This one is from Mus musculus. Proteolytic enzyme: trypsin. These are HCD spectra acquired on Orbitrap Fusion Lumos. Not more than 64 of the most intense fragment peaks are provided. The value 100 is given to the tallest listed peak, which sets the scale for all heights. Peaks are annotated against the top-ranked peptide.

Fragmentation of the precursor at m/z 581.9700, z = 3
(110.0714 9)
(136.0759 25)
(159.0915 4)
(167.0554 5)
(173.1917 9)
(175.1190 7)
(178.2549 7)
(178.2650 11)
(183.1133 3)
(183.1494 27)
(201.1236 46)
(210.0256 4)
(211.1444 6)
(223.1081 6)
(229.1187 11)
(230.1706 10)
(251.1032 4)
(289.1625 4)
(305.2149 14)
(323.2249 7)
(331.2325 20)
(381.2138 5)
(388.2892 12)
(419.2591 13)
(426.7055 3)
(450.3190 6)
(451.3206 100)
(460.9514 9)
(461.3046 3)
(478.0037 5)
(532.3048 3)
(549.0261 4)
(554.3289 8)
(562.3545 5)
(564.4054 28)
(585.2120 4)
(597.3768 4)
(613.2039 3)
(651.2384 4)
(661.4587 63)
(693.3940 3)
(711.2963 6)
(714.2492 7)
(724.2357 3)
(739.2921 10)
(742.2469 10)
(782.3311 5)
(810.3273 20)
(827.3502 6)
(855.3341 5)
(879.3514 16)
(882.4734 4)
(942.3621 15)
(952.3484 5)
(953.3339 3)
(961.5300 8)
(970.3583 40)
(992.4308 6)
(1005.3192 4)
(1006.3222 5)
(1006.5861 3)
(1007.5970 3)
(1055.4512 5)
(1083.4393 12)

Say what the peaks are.
- 451.3206: y1 +K[+304.2071]
- 564.4054: y2 +I
- 661.4587: y3 +P
- 331.2325: y3++
- 229.1187: b2 +DL
- 739.2921: b6
- 810.3273: b7 +A
- 970.3583: b8 +C[+57.0215]
- 1083.4393: b9 +I
- 952.3484: b8-H2O
- 201.1236: a2
- 711.2963: a6
- 782.3311: a7
- 942.3621: a8
- 1055.4512: a9
- 183.1494: int IP-CO
- 211.1444: int IP
- 110.0714: immonium H
- 305.2149: intact tag

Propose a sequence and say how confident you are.
DLEEDHAC[+57.0215]IPIK[+304.2071] [firm, 99%]

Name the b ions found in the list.
b2, b6, b7, b8 and b9.